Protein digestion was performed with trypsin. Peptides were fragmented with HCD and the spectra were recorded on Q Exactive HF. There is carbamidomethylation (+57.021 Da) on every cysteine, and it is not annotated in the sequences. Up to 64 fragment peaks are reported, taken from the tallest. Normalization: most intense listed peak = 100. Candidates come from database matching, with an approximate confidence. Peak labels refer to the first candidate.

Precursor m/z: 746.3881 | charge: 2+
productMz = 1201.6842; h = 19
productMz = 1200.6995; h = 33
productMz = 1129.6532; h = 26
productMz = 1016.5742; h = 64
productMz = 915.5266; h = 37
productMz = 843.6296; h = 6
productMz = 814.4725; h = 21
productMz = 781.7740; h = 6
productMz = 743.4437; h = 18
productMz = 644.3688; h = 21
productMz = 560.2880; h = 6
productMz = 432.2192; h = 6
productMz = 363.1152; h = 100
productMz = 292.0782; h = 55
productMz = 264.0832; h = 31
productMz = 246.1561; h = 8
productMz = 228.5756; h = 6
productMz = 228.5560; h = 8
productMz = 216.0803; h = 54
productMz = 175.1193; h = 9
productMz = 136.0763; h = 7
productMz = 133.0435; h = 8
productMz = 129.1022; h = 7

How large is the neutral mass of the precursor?
The neutral mass is 1490.762 Da, from (m/z − 1.00728) × 2.

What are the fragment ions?
175.1193 (y1 +R); 246.1561 (y2 +A); 432.2192 (y4 +GE); 644.3688 (y6 +LV); 743.4437 (y7 +V); 814.4725 (y8 +A); 915.5266 (y9 +T); 1016.5742 (y10 +T); 1129.6532 (y11 +L); 1200.6995 (y12 +A); 292.0782 (b2 +CM); 363.1152 (b3 +A); 133.0435 (a1); 264.0832 (a2)

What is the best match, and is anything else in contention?
CMALTTAVLVGEAR
Assignment confidence: firm

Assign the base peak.
Ion b3 is the peak at m/z 363.1152: the first 3 residues (CMA), charge 1+.

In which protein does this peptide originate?
Probable methylmalonate-semialdehyde/malonate-semialdehyde dehydrogenase [acylating], mitochondrial (alh-8, P52713), residues 307 to 320.

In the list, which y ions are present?
y1, y2, y4, y6, y7, y8, y9, y10, y11 and y12.